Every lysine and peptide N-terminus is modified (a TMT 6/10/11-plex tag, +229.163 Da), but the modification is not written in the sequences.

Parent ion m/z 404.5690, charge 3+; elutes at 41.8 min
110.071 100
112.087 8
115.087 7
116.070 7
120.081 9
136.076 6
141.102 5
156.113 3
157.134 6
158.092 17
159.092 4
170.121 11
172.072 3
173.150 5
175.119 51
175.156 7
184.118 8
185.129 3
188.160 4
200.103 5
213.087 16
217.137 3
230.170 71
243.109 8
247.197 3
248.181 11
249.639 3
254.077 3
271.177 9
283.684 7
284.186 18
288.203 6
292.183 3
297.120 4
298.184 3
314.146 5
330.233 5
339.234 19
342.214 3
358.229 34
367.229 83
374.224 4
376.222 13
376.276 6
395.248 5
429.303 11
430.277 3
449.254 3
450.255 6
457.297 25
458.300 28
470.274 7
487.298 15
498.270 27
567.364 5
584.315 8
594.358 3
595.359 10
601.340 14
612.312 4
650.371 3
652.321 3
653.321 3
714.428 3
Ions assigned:
mz,ion
175.12,y1
288.20,y2
430.28,y4
487.30,y5
601.34,y6
714.43,y7
367.23,b1
184.12,b1^2
498.27,b2
249.64,b2^2
158.09,y1-17
271.18,y2-17
342.21,y3-17
584.32,y6-17
339.23,a1
470.27,a2
157.13,internal-AL-28
172.07,internal-NG
185.13,internal-AL
200.10,internal-GAA
243.11,internal-NGA
314.15,internal-NGAA
110.07,Imm-H
112.09,Imm-R-17
230.17,whole tag
Peptide call: HMLNGAALR - 99%
Modifications: only the fixed ones
Elemental formula: C49[13C]4H91N16[15N]O13S
Theoretical neutral mass: 1210.6808 Da
Error: +3.6 ppm
Matched intensity: 61%
Organism: Homo sapiens
Neutral mass: 1210.685 Da
Order not fixed by the main ion series: none

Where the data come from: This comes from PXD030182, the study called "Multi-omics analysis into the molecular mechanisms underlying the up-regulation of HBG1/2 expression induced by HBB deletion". The specimen is from Homo sapiens. FASP trypsin digestion, 6-plex TMT labelling, HPLC peptide fractionation, TiO2 phosphopeptide enrichment; nano-LC (EASY-nLC 1000) C18 gradient with formic acid/acetonitrile, Orbitrap Exploris 480, DDA top-15 HCD. Sample conditions: strain: HUDEP2; material: cells; mixed conditions: wild type and HBB knockout. Digestion protease: trypsin. Fragmentation used: HCD.